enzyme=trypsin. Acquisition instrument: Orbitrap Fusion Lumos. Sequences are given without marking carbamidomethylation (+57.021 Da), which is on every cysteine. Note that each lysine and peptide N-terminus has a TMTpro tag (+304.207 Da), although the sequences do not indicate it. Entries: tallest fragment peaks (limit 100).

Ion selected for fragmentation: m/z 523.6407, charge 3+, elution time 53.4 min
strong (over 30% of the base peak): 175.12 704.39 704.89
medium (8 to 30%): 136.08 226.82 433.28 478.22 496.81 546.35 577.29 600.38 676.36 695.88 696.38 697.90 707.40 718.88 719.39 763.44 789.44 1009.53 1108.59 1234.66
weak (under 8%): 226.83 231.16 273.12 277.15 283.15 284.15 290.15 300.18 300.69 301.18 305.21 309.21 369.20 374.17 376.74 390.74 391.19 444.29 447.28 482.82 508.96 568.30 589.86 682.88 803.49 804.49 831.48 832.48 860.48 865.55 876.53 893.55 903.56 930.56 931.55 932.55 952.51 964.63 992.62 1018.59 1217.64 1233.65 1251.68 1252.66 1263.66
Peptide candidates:
1) RVGYLVVSTDR (confidence 99%)
Modifications: only the fixed ones
Monoisotopic mass: 1567.9007 Da
Error: -0.3 ppm
Observed mass: 1567.900 Da
Peak assignments: 175.12 is y(1); 577.29 is y(5); 676.36 is y(6); 600.38 is b(3)-NH3; 478.22 is y(4); 763.44 is b(4)-NH3; 697.90 is b(10)++; 496.81 is b(6)++; 1108.59 is y(10); 546.35 is b(7)++; 1009.53 is y(9); 789.44 is y(7); 136.08 is imm Y; 876.53 is b(5)-NH3; 447.28 is b(5)++; 273.12 is y(2)-NH3; 589.86 is b(8)++; 231.16 is b(1)++; 374.17 is y(3)-NH3; 290.15 is y(2); 952.51 is y(8); 893.55 is b(5); 300.69 is b(3)-NH3++; 964.63 is a(6); 390.74 is b(4)++; 992.62 is b(6); 391.19 is y(3); 865.55 is a(5); 309.21 is b(3)++; 305.21 is whole tag; 277.15 is YL internal